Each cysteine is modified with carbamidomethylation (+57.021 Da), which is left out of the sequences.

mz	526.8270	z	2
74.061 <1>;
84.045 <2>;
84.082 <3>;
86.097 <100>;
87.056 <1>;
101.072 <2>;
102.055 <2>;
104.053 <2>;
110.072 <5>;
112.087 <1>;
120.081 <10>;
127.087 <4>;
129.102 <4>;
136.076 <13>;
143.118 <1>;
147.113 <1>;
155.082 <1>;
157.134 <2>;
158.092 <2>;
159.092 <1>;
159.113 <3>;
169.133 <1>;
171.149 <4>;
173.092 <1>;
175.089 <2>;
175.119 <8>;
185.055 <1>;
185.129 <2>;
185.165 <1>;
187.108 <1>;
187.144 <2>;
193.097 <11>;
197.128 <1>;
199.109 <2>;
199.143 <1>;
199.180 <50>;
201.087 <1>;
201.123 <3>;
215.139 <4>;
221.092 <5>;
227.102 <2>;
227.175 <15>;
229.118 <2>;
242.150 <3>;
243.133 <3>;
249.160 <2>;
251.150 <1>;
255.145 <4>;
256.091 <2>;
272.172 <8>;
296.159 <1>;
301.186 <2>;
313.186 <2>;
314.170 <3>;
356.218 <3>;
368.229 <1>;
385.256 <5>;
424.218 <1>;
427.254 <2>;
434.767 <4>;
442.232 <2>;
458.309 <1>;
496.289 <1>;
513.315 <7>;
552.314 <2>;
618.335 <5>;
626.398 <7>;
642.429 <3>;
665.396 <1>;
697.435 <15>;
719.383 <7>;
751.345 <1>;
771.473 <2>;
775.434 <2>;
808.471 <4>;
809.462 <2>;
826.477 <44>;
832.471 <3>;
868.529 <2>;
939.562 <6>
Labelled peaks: y1 +R 175.119, y2 +P 272.172, y3 +L 385.256, y4 +Q 513.315, y5 +L 626.398, y6 +A 697.435, y7 +E 826.477, y8 +I 939.562, b2 +II 227.175, b3 +E 356.218, b4 +A 427.254, y1-NH3 158.092, y2-NH3 255.145, y3-NH3 368.229, y4-NH3 496.289, y7-H2O 808.471, a2 199.180, int(AL-CO) 157.134, int(EA-CO) 173.092, int(AL) 185.129, int(EA) 201.087, int(IE-CO) 215.139, int(LQ) 242.150, int(IE) 243.133, int(IEA-H2O) 296.159, int(ALQ) 313.186, int(IEA) 314.170, int(EALQ) 442.232, Imm-E-H2O 84.045, Imm-L/I 86.097, Imm-Q 101.072, Imm-E 102.055, Imm-R-NH3 112.087
Peptide: IIEALQLPR
Conf.: 99%
Runners-up: -
PTMs: none
Elemental formula: C48H85N13O13
Calculated mass: 1051.6390 Da
Intensity explained: 70%
Species: Myxococcus xanthus
Neutral mass: 1051.639 Da
Probable co-eluting peptide: SVPEALALVR (2+), giving b2 187.108, y4 458.309, y6 642.429, y7 771.473, y8 868.529

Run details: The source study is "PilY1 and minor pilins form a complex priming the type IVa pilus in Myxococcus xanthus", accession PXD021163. The sample was taken from Myxococcus xanthus DK 1622. Digestion: trypsin. MS used: Q Exactive.